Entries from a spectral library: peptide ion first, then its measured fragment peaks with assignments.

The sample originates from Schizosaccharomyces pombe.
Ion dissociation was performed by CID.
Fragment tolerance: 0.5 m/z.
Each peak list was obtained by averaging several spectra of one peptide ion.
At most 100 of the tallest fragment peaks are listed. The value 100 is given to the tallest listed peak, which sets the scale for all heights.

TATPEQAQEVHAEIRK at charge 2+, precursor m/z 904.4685
288.4	5	?
355.3	6	?
399.4	3	?
416.4	12	y3
417.4	4	y3 iso1
488.3	5	?
545.4	9	y4
546.4	4	y4 iso1
554.1	4	?
581.7	5	?
607.7	3	?
616.4	21	y5
617.6	5	y5 iso1
625.5	8	?
626.3	3	?
636.2	6	?
637.9	6	?
646.2	12	?
647.0	4	?
654.9	10	y11^2
681.4	5	b7-18
683.4	4	?
695.0	13	?
695.9	4	?
704.0	25	?
710.6	4	?
720.2	3	?
724.5	7	?
727.9	3	?
735.6	3	?
736.6	4	?
745.5	5	?
749.7	7	?
750.7	6	?
753.5	43	y6
754.6	17	y6 iso1
756.0	3	?
759.2	17	?
760.0	7	?
767.1	3	?
768.2	100	y13^2
769.0	15	?
776.6	3	?
782.4	4	?
796.6	7	?
801.1	5	?
809.6	19	y14-18^2 or b8-18
810.5	4	?
818.7	34	y14^2
819.5	9	?
822.4	5	?
822.9	4	?
831.6	13	b15^2
832.8	4	?
835.1	5	?
840.3	6	?
840.8	19	?
852.6	24	y7
853.6	16	y7 iso1
854.7	5	?
864.9	3	?
873.6	9	?
878.1	3	?
919.6	5	?
938.6	3	?
956.6	3	b9
963.5	3	y8-18
964.7	4	?
981.5	20	y8
982.6	11	y8 iso1
990.7	3	?
993.3	4	?
1020.7	4	?
1037.5	6	b10-18
1038.7	3	b10-18 iso1
1052.5	7	?
1091.6	6	y9-18
1092.6	6	y9-17
1109.6	19	y9
1110.6	8	y9 iso1
1119.7	4	?
1163.7	3	y10-17
1164.7	4	?
1180.6	20	y10
1181.6	10	y10 iso1
1192.4	11	b11
1193.5	7	b11 iso1
1232.4	3	?
1263.5	9	b12
1264.5	6	b12 iso1
1291.7	4	y11-17
1308.7	9	y11
1309.6	8	y11 iso1
1392.7	9	b13
1393.7	8	b13 iso1
1437.8	3	y12
1505.7	5	b14
1506.6	3	b14 iso1
1534.8	10	y13
1535.9	9	y13 iso1
Certainty: very high